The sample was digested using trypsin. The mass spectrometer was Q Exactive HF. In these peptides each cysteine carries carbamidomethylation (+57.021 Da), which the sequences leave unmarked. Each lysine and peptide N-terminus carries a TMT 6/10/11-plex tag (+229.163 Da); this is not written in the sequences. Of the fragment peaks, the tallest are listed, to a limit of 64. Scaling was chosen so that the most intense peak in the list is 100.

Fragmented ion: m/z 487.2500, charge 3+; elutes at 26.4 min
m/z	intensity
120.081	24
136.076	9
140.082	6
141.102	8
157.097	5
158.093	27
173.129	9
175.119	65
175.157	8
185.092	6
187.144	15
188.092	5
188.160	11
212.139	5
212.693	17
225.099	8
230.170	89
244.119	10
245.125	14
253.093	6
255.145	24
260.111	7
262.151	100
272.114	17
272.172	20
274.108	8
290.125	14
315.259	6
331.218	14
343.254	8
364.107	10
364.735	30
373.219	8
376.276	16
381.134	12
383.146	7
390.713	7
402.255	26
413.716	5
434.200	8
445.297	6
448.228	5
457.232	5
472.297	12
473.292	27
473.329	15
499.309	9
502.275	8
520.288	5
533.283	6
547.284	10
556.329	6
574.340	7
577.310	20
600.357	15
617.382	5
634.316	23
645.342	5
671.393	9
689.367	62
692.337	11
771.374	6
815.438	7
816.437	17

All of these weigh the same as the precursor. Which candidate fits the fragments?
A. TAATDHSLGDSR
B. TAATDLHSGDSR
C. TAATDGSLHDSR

A.

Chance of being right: 0.99
Annotation:
- y1-NH3+, 158.09
- y1+, 175.12
- internal HS, 225.10
- cleaved tag, 230.17
- y2-NH3+, 245.13
- internal DH, 253.09
- y2+, 262.15
- b1+, 331.22
- b2+, 402.26
- b6++, 413.72
- y4+, 434.20
- a3+, 445.30
- b7-H2O++, 448.23
- b7++, 457.23
- b3+, 473.29
- b9-H2O++, 533.28
- y5+, 547.28
- b4-H2O+, 556.33
- b4+, 574.34
- y6+, 634.32
- b5+, 689.37
- y7+, 771.37